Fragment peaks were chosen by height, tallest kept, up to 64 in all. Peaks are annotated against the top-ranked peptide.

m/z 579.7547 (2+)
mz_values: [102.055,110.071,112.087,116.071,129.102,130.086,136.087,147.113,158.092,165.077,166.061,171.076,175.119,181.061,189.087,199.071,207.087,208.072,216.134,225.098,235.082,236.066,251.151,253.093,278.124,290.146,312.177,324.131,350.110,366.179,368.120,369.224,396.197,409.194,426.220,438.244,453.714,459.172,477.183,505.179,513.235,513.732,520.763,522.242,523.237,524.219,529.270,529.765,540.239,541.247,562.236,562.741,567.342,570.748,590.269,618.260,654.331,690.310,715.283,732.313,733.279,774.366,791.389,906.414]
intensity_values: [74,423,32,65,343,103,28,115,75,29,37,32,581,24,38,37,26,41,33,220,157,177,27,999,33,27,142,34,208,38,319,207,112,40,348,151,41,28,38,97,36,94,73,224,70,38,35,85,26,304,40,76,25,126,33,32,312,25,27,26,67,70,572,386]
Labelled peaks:
b2	253.093
y1	175.119
y6	791.389
immonium H	110.071
y7	906.414
y3	426.220
b3	368.120
y5	654.331
y4	541.247
y8^2	522.242
a2	225.098
b3-H2O	350.110
b2-H2O	235.082
y2	312.177
prec-H2O^2	570.748
y6^2	396.197
b4	505.179
y8-NH3^2	513.732
y1-NH3	158.092
y6-NH3	774.366
y4-H2O	523.237
y7^2	453.714
y3-NH3	409.194
y4-NH3	524.219
internal-DHL	366.179
a4	477.183
y8-H2O^2	513.235
a5	590.269
b5	618.260
immonium R-NH3	112.087
internal-HL	251.151
b6-H2O	715.283
Peptide: DHDHLDNHR
Confidence in the match: 99%
Not ruled out: none in contention
Modifications: none
Formula: C46H67N19O17
Calculated mass: 1157.4962 Da
Protein: Eukaryotic elongation factor 2 kinase (EEF2K, O00418)
Precursor neutral mass: 1157.495 Da
Residues the ladder does not order: none

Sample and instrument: Origin (species): Homo sapiens. The fragments were produced by HCD.